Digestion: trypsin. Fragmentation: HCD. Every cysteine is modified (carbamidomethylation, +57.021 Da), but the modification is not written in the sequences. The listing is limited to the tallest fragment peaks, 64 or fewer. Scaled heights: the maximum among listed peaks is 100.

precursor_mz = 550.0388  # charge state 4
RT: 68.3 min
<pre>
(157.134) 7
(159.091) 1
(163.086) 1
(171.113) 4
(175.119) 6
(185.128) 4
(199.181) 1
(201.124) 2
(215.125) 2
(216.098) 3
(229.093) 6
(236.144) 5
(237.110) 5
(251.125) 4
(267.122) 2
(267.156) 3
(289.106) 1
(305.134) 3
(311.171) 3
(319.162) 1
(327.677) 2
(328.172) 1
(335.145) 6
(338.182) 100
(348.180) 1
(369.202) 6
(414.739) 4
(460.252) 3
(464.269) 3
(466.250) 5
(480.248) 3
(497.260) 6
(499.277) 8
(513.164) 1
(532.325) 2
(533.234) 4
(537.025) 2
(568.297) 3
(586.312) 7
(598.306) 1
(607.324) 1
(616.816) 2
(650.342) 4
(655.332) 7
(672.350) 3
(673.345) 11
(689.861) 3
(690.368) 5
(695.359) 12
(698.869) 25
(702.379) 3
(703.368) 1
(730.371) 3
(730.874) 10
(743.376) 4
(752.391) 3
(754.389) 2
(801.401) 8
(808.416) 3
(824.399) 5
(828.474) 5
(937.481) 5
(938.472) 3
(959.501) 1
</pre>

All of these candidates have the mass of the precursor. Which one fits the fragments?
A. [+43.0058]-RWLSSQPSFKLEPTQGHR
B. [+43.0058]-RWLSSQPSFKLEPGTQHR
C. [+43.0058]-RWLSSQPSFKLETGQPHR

[+43.0058]-RWLSSQPSFKLEPTQGHR, listed as A.

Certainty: firm, 99%
Assigned peaks:
* 159.091 = immonium W
* 175.119 = y1+
* 328.172 = b5-H2O++
* 348.180 = y6++
* 369.202 = y3+
* 466.250 = y12+++
* 497.260 = y4+
* 499.277 = b3+
* 568.297 = b4-H2O+
* 586.312 = b4+
* 598.306 = y5+
* 650.342 = y11++
* 655.332 = b5-H2O+
* 673.345 = b5+
* 689.861 = y12-H2O++
* 690.368 = y12-NH3++
* 695.359 = y6+
* 698.869 = y12++
* 702.379 = PSFKLE internal
* 743.376 = b12-NH3++
* 754.389 = y13-NH3++
* 801.401 = b6+
* 824.399 = y7+
* 937.481 = y8+